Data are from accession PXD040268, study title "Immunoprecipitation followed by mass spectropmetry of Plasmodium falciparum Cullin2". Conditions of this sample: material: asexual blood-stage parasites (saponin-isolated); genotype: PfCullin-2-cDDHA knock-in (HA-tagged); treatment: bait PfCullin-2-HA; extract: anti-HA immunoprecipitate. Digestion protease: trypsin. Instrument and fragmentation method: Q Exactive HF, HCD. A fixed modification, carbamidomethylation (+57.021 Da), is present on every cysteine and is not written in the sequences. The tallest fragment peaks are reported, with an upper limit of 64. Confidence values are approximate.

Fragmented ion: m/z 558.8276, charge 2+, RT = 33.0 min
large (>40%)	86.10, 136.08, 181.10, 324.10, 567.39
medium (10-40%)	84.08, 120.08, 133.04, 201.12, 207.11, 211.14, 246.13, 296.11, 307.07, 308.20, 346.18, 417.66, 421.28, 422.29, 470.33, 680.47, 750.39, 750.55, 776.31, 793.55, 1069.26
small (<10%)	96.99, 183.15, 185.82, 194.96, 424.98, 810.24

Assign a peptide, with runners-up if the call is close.
YCILPPLIK - near certain

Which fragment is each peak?
imm. K-NH3 (84.08); imm. L/I (86.10); imm. C(cam) (133.04); imm. Y (136.08); internal LP-CO (183.15); internal LP (211.14); a2 (296.11); internal LPP (308.20); b2 (324.10); internal ILPP (421.28); y4 (470.33); y5 (567.39); y6 (680.47); y7 (793.55)